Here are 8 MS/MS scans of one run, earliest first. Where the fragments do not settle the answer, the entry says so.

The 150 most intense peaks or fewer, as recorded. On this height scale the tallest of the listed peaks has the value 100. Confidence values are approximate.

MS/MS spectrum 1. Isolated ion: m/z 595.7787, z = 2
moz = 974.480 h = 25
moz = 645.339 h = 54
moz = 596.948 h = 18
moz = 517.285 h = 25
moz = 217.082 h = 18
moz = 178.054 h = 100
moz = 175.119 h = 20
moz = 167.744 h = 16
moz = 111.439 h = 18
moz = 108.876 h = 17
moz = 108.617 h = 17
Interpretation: SEGGGSAGAGGAR[Deamidated]R 0.40 or none of these 0.60
Annotation:
| m/z | ion |
|---|---|
| 175.119 | y1+ |
| 217.082 | b2+ |
| 517.285 | y5+ |
| 645.339 | y7+ |
| 974.480 | y12+ |

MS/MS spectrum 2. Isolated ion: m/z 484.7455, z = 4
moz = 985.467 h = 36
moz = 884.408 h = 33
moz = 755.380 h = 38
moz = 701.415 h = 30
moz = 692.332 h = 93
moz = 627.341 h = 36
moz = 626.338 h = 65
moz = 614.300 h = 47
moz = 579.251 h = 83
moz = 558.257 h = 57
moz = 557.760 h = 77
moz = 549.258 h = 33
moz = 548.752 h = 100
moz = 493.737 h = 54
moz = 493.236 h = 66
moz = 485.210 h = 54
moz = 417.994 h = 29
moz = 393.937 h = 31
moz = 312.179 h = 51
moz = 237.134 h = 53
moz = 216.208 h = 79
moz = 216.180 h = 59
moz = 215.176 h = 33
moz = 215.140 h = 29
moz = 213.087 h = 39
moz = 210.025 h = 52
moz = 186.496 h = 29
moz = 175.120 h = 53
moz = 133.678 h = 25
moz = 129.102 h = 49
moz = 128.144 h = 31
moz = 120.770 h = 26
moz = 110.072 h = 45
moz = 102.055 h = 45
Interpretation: VHSDRLLETEEGKEHR isolated at M+1 0.90
Bonds covered: 9 of 15
Annotation:
| m/z | ion |
|---|---|
| 102.055 | E immonium |
| 110.072 | H immonium |
| 175.120 | y1+ |
| 237.134 | b2+ |
| 312.179 | y2+ |
| 493.236 | y8++ |
| 493.737 | y8++ 13C |
| 548.752 | y9-H2O++ |
| 549.258 | y9-H2O++ 13C |
| 557.760 | y9++ |
| 558.257 | y9++ 13C |
| 614.300 | y10++ |
| 626.338 | y5+ |
| 627.341 | y5+ 13C |
| 755.380 | y6+ |
| 884.408 | y7+ |
| 985.467 | y8+ |

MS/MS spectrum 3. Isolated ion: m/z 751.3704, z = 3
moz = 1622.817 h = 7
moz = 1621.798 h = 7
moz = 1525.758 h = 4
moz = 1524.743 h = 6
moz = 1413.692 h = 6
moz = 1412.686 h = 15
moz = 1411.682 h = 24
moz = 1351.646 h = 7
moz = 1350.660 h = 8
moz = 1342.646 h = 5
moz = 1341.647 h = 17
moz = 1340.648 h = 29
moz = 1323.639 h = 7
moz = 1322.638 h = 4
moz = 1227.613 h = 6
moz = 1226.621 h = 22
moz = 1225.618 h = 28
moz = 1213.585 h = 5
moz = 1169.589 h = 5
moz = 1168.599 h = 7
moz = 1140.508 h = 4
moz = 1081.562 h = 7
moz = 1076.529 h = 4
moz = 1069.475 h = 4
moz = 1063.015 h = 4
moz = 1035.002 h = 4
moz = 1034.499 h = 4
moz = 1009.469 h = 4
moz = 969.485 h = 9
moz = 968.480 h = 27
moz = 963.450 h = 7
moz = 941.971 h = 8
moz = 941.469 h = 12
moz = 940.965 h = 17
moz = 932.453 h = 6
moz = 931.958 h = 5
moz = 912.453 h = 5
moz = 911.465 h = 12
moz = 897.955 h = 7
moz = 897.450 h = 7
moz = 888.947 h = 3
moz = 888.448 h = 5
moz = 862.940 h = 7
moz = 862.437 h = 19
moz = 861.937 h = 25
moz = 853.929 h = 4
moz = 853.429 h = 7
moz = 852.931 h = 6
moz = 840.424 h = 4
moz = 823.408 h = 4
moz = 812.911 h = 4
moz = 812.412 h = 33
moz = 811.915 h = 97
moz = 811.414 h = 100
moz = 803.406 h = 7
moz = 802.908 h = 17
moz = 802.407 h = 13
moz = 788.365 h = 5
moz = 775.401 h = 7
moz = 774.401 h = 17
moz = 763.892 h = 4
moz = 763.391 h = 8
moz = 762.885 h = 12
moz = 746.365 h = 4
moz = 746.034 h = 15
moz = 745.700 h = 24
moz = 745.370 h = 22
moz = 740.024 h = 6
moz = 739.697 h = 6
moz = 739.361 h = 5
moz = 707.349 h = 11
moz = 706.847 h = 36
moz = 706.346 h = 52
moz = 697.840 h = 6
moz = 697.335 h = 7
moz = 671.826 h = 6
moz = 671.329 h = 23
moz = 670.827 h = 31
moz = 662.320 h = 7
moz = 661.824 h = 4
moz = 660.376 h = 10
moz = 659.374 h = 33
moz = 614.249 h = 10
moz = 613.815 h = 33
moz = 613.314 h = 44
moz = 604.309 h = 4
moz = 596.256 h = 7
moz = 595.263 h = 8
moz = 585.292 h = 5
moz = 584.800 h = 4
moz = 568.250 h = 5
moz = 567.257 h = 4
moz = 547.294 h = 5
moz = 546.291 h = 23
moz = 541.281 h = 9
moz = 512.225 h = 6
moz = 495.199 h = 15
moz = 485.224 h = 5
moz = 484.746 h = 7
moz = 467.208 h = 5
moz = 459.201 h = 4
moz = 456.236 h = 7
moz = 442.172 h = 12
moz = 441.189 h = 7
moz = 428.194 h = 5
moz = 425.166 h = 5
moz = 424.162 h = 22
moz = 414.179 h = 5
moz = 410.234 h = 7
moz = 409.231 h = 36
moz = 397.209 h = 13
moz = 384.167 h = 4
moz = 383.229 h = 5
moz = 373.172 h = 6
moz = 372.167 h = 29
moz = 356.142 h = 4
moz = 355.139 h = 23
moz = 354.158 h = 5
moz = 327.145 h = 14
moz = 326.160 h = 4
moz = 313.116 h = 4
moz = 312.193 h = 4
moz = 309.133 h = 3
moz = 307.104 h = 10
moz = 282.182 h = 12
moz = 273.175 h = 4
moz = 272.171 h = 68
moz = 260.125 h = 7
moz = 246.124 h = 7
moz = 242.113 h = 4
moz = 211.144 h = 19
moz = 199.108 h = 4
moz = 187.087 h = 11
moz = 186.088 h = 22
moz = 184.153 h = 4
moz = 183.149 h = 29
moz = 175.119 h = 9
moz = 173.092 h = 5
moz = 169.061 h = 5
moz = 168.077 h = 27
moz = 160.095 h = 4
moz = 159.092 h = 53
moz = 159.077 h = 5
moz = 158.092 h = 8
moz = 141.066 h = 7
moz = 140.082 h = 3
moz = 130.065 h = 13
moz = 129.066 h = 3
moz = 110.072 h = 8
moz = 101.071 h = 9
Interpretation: none found

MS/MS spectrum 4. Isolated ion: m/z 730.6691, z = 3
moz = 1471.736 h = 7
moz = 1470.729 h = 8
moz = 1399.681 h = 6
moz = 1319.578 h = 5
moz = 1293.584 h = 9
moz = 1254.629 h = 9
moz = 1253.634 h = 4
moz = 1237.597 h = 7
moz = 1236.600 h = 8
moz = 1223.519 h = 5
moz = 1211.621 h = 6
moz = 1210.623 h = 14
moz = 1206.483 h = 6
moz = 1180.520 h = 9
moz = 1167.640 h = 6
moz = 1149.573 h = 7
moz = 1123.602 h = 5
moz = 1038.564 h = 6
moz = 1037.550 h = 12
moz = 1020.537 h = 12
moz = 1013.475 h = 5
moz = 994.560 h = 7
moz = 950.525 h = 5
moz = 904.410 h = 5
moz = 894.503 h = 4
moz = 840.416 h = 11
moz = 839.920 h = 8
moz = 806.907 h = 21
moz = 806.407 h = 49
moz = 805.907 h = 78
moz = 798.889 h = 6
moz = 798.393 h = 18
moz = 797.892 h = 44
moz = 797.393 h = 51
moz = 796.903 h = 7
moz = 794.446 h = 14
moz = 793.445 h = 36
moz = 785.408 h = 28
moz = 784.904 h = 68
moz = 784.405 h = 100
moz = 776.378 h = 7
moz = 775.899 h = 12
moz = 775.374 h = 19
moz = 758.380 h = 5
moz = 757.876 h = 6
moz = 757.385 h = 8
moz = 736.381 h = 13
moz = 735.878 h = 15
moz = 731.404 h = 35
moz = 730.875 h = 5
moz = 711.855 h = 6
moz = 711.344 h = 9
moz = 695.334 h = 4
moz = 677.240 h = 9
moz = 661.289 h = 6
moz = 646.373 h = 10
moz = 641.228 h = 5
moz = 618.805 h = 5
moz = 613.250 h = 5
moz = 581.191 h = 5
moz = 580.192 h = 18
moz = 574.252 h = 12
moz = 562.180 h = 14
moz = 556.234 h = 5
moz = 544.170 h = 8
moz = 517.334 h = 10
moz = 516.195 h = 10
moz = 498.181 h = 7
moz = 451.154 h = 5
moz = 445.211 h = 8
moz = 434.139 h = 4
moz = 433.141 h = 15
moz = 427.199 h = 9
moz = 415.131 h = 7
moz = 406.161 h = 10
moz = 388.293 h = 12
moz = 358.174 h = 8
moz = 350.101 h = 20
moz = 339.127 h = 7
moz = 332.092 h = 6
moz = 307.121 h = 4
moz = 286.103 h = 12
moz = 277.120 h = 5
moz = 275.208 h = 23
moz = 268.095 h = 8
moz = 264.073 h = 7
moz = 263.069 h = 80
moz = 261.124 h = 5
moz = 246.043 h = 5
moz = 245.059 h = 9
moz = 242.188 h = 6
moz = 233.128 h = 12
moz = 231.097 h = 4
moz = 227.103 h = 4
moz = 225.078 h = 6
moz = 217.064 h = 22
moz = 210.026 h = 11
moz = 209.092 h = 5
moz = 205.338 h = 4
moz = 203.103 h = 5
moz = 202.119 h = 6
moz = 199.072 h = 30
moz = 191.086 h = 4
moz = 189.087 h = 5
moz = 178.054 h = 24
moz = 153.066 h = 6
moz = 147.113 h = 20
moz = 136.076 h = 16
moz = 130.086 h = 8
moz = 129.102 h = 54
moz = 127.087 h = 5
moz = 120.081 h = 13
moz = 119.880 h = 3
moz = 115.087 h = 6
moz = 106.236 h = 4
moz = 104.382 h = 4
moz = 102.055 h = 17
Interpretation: M[Oxidation]DSTEPPYSESR[Deamidated]FEEIKK 0.90
Bonds covered: 14 of 17
Annotation:
| m/z | ion |
|---|---|
| 102.055 | E immonium |
| 120.081 | F immonium |
| 129.102 | y1-H2O+ |
| 130.086 | y1-NH3+ |
| 136.076 | Y immonium |
| 147.113 | y1+ |
| 189.087 | int ST |
| 199.072 | b2-CH4SO+ |
| 203.103 | int TE-CO |
| 209.092 | int EP-H2O |
| 227.103 | int EP |
| 231.097 | int TE |
| 233.128 | int PY-CO |
| 242.188 | int IK |
| 245.059 | b2-H2O+ |
| 261.124 | int PY |
| 263.069 | b2+ |
| 264.073 | b2+ 13C |
| 275.208 | y2+ |
| 277.120 | int FE |
| 286.103 | b3-CH4SO+ |
| 332.092 | b3-H2O+ |
| 350.101 | b3+ |
| 358.174 | int PPY |
| 388.293 | y3+ |
| 406.161 | int FEE |
| 433.141 | b4-H2O+ |
| 445.211 | int PPYS |
| 451.154 | b4+ |
| 516.195 | b5-CH4SO+ |
| 517.334 | y4+ |
| 562.180 | b5-H2O+ |
| 574.252 | int PPYSE |
| 580.192 | b5+ |
| 581.191 | b5+ 13C |
| 613.250 | b6-CH4SO+ |
| 618.805 | y10-NH3++ |
| 646.373 | y5+ |
| 677.240 | b6+ |
| 757.385 | y12++ |
| 793.445 | y6+ |
| 794.446 | y6+ 13C |
| 796.903 | y13-H2O++ |
| 797.393 | y13-NH3++ |
| 797.892 | y13-NH3++ 13C |
| 798.393 | y13-NH3++ 13C2 |
| 798.889 | y13-NH3++ 13C3 |
| 805.907 | y13++ |
| 806.407 | y13++ 13C |
| 806.907 | y13++ 13C2 |
| 950.525 | y7+ |
| 1013.475 | y17-NH3++ |
| 1020.537 | y8-NH3+ |
| 1037.550 | y8+ |
| 1149.573 | y9-NH3+ |
| 1236.600 | y10-NH3+ |
| 1237.597 | y10-NH3+ 13C |
| 1253.634 | y10+ |
| 1399.681 | y11-NH3+ |

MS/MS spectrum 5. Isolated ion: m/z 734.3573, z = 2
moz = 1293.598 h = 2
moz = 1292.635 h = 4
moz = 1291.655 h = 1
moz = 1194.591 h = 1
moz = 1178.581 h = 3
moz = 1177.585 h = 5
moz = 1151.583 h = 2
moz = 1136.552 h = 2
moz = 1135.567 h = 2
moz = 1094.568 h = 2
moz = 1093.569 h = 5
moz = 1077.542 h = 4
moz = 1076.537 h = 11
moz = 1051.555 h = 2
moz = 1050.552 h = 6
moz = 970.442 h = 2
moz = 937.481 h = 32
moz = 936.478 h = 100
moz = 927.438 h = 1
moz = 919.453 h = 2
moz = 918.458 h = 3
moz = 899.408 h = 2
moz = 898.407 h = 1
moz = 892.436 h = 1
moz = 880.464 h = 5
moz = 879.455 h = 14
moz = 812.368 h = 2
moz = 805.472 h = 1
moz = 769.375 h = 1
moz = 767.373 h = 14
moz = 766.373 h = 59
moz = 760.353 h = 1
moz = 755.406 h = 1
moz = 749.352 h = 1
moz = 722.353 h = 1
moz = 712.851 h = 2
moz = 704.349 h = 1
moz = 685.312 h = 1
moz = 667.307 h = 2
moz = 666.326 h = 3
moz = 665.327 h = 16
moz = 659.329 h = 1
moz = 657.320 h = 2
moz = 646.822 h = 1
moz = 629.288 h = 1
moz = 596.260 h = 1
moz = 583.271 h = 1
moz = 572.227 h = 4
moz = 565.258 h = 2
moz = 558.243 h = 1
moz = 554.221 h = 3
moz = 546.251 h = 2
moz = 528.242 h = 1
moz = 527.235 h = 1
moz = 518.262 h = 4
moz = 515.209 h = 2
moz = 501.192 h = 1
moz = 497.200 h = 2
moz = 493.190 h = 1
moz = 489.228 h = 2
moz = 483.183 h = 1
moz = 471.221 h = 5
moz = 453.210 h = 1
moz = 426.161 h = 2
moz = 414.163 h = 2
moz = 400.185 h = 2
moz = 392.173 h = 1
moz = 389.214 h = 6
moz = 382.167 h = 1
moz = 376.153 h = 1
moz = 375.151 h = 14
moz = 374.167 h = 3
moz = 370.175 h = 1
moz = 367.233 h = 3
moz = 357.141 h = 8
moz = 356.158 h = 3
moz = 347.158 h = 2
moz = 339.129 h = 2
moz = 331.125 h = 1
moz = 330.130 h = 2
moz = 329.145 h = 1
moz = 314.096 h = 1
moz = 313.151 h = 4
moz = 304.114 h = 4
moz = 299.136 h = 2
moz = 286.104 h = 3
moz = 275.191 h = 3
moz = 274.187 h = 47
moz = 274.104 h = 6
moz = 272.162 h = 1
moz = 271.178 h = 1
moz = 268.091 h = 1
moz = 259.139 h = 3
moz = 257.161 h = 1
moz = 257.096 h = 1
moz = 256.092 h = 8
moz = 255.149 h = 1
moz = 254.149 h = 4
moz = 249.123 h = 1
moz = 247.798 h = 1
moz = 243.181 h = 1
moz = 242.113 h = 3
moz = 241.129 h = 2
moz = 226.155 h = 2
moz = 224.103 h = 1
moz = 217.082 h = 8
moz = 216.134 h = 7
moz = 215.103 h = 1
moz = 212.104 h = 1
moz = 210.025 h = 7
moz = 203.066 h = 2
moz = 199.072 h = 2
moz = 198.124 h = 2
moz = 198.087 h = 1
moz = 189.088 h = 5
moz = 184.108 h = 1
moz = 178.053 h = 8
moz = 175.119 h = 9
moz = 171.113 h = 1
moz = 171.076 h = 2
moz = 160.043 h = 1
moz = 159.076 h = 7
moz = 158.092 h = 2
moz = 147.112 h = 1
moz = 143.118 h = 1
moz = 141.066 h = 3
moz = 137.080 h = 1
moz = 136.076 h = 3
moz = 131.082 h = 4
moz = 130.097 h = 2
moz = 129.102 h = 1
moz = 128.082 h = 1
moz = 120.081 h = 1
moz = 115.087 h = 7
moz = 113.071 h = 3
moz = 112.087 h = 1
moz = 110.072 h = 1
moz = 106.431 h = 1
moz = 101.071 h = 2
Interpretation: ASDTR[Deamidated]GITFEDVR 0.90
Bonds covered: 11 of 12
Annotation:
| m/z | ion |
|---|---|
| 112.087 | R-NH3 immonium |
| 120.081 | F immonium |
| 131.082 | a2+ |
| 141.066 | b2-H2O+ |
| 143.118 | int GI-CO |
| 158.092 | y1-NH3+ |
| 159.076 | b2+ |
| 171.113 | int GI |
| 175.119 | y1+ |
| 189.088 | int DT-CO |
| 199.072 | int DT-H2O |
| 203.066 | int SD |
| 215.103 | int DV |
| 217.082 | int DT |
| 241.129 | int TR[Deamidated]-H2O |
| 249.123 | int TF |
| 254.149 | int GIT-H2O |
| 256.092 | b3-H2O+ |
| 257.096 | b3-H2O+ 13C |
| 257.161 | y2-NH3+ |
| 259.139 | int TR[Deamidated] |
| 272.162 | int GIT |
| 274.104 | b3+ |
| 274.187 | y2+ |
| 275.191 | y2+ 13C |
| 286.104 | int SDT-H2O |
| 304.114 | int SDT |
| 347.158 | a4+ |
| 356.158 | int DTR[Deamidated]-H2O |
| 357.141 | b4-H2O+ |
| 374.167 | int DTR[Deamidated] |
| 375.151 | b4+ |
| 376.153 | b4+ 13C |
| 389.214 | y3+ |
| 493.190 | int TFED |
| 515.209 | b5-NH3+ |
| 518.262 | y4+ |
| 572.227 | b6-NH3+ |
| 665.327 | y5+ |
| 666.326 | y5+ 13C |
| 685.312 | b7-NH3+ |
| 749.352 | y6-NH3+ |
| 766.373 | y6+ |
| 767.373 | y6+ 13C |
| 879.455 | y7+ |
| 880.464 | y7+ 13C |
| 918.458 | y8-H2O+ |
| 936.478 | y8+ |
| 937.481 | y8+ 13C |
| 1076.537 | y9-NH3+ |
| 1077.542 | y9-NH3+ 13C |
| 1093.569 | y9+ |
| 1094.568 | y9+ 13C |
| 1177.585 | y10-NH3+ |
| 1178.581 | y10-NH3+ 13C |
| 1293.598 | b12+ |

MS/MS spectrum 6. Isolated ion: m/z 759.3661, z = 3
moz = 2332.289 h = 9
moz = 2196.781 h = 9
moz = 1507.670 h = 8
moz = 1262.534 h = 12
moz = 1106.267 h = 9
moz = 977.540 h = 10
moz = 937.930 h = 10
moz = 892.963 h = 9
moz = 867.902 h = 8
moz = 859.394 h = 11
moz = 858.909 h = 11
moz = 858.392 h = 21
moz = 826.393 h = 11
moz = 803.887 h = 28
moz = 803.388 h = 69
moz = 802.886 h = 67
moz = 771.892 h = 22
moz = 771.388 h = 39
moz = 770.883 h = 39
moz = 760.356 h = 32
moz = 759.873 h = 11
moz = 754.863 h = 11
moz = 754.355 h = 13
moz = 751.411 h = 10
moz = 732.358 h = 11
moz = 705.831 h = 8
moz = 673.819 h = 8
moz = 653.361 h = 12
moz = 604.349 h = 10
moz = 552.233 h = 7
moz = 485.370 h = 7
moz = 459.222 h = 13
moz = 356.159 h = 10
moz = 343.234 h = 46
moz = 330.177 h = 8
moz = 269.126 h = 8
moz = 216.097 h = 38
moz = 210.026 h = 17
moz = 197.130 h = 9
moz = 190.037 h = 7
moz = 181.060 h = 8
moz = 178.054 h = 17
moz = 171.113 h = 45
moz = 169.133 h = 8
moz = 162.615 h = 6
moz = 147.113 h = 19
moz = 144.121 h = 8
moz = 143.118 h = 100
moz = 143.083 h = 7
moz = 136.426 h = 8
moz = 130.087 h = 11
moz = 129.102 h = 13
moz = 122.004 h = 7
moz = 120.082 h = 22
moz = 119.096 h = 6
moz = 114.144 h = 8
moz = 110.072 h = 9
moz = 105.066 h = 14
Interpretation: AVSQ[Deamidated]REPPHNNM[Oxidation]FFFNPVK 0.75 or AVSQREPPHNNM[Oxidation]FFFNPVK isolated at M+1 0.15
Deamidation and a 13C precursor both add about 1 Da.
Annotation (top candidate):
| m/z | ion |
|---|---|
| 110.072 | H immonium |
| 120.082 | F immonium |
| 129.102 | y1-H2O+ |
| 130.087 | y1-NH3+ |
| 143.118 | a2+ |
| 144.121 | a2+ 13C |
| 147.113 | y1+ |
| 169.133 | int PV-CO |
| 171.113 | b2+ |
| 197.130 | int PV |
| 343.234 | y3+ |
| 604.349 | y5+ |
| 705.831 | y11++ |
| 751.411 | y6+ |
| 754.355 | y12++ |
| 754.863 | y12++ 13C |
| 770.883 | y13-CH4SO++ |
| 771.388 | y13-CH4SO++ 13C |
| 771.892 | y13-CH4SO++ 13C2 |
| 802.886 | y13++ |
| 803.388 | y13++ 13C |
| 803.887 | y13++ 13C2 |
| 858.392 | y14-H2O++ |
| 858.909 | y14-NH3++ |
| 1507.670 | b13-H2O+ |

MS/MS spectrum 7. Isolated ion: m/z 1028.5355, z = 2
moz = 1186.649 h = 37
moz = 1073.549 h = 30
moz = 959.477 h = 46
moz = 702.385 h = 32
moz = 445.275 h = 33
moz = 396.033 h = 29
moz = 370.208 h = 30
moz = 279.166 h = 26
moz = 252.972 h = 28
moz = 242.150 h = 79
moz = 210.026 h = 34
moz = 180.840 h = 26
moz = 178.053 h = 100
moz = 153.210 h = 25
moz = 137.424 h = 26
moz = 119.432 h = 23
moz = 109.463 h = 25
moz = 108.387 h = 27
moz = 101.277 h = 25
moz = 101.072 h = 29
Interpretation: LQQSLQ[Deamidated]ELREQQEANIK 0.30 or LQQSLQELREQ[Deamidated]QEANIK 0.25 or LQQSLQELREQQ[Deamidated]EANIK 0.10 or none of these 0.35
Annotation (top candidate):
| m/z | ion |
|---|---|
| 101.072 | Q immonium |
| 242.150 | b2+ |
| 370.208 | b3+ |
| 445.275 | y4+ |
| 702.385 | y6+ |
| 959.477 | y8+ |

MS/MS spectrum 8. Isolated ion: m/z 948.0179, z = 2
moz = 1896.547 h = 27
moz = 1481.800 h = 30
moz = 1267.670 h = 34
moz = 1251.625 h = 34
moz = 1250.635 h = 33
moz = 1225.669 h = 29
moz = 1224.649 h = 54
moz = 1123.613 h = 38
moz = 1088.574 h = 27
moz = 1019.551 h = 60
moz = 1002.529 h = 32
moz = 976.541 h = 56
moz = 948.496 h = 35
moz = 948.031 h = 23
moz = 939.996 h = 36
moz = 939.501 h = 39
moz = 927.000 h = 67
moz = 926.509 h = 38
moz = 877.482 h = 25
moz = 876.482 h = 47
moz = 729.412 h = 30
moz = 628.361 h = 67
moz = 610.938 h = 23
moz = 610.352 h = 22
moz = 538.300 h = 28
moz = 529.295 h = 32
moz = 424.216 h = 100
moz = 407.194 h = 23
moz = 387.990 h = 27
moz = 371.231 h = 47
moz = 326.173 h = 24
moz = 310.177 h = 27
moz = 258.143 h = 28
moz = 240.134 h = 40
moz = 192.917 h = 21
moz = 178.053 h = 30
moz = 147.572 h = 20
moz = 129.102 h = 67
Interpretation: KELSAVTFPDIIRN[Deamidated]YK 0.90
Bonds covered: 8 of 15 | Protein match: Signal transducer and activator of transcription 1-alpha/beta (STAT1, P42224) | Residues: 637-652
Annotation:
| m/z | ion |
|---|---|
| 129.102 | y1-H2O+ |
| 240.134 | b2-H2O+ |
| 258.143 | b2+ |
| 310.177 | y2+ |
| 326.173 | int PDI |
| 371.231 | b3+ |
| 407.194 | y3-H2O+ |
| 529.295 | b5+ |
| 610.352 | b6-H2O+ |
| 628.361 | b6+ |
| 729.412 | b7+ |
| 876.482 | b8+ |
| 877.482 | b8+ 13C |
| 939.501 | p-NH3++ |
| 939.996 | p-NH3++ 13C |
| 1002.529 | y8-NH3+ |
| 1019.551 | y8+ |
| 1088.574 | b10+ |
| 1250.635 | y10-NH3+ |
| 1267.670 | y10+ |

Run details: Protein digestion was performed with trypsin. Instrument: Q Exactive (fragmentation by HCD).